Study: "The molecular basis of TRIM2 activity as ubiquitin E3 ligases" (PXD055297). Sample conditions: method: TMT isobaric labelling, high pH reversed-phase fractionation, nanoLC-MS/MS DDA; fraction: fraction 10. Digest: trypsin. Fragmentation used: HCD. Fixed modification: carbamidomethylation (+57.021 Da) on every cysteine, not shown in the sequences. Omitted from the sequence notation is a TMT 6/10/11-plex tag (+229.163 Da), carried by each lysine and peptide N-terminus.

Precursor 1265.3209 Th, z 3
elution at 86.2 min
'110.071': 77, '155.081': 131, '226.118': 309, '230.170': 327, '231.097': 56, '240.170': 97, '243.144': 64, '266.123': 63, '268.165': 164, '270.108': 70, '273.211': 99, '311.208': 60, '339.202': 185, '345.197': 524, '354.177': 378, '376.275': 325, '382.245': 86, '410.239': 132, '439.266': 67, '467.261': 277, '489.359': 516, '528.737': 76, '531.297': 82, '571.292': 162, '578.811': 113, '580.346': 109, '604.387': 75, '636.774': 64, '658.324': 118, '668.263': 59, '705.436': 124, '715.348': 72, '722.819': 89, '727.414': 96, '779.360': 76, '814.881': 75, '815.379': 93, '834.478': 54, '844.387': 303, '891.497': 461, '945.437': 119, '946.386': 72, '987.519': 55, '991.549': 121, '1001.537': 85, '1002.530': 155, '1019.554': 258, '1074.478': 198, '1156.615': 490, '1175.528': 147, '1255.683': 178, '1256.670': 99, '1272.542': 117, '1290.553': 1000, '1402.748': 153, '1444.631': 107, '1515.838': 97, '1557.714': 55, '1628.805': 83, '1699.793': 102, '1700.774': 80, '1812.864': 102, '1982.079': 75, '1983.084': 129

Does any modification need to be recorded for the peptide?
No, none.

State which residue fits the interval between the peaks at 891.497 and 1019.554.
They sit 128.057 apart, and that matches glutamine (Q) (residue mass 128.059).

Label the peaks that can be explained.
- H immonium, 110.071
- PG internal, 155.081
- PQ internal, 226.118
- cleaved tag, 230.170
- ET internal, 231.097
- HQ internal, 266.123
- PGL internal, 268.165
- DPG internal, 270.108
- LPQ internal, 339.202
- b1, 345.197
- PQQ internal, 354.177
- y1, 376.275
- ALPQ internal, 410.239
- LPQQ internal, 467.261
- y2, 489.359
- b3, 571.292
- y8^2+, 578.811
- PQQLL internal, 580.346
- y3, 604.387
- b4, 658.324
- y4, 705.436
- b5, 715.348
- PQQLLF internal, 727.414
- y5, 834.478
- b6, 844.387
- y6, 891.497
- b7, 945.437
- y15^2+, 991.549
- y7-18, 1001.537
- y7-17, 1002.530
- y7, 1019.554
- b8, 1074.478
- y8, 1156.615
- b9, 1175.528
- y9, 1255.683
- b10-18, 1272.542
- b10, 1290.553
- y10, 1402.748
- b12, 1444.631
- y11, 1515.838
- b13, 1557.714
- b15, 1699.793
- b16, 1812.864
- y15, 1982.079
- y15 M+1, 1983.084

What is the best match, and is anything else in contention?
1. DPESGETETDPGLAALPQQLLFVHQGETDLK 0.99

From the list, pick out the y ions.
y1, y2, y3, y4, y5, y6, y7, y8, y9, y10, y11 and y15.